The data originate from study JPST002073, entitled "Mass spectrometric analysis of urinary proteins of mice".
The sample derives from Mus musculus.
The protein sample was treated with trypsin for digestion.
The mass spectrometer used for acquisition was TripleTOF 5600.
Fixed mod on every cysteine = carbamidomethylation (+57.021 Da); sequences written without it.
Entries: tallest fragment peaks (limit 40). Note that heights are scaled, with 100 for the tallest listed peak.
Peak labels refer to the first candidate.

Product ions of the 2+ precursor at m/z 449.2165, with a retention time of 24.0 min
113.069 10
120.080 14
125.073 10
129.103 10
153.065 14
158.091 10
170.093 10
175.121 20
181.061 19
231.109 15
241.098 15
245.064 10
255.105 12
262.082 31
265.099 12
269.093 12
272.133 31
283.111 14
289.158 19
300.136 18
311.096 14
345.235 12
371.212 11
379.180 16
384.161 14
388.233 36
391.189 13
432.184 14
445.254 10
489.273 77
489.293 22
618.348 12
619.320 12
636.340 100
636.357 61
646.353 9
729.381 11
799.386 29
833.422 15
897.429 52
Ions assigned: 120.080 immonium F; 158.091 y1-NH3; 175.121 y1; 262.082 b2; 272.133 y2-NH3; 289.158 y2; 388.233 y3; 489.273 y4; 619.320 y5-NH3; 636.340 y5
Top candidate: NM[+15.9949]FTVNR 0.99
Elemental formula: C37H60N12O12S | Cleavages seen: 5 of 6 | Protein: Cadherin-1 (Cdh1, P09803) | Taxon: Mus musculus | Stretches of unproven order: N1-M2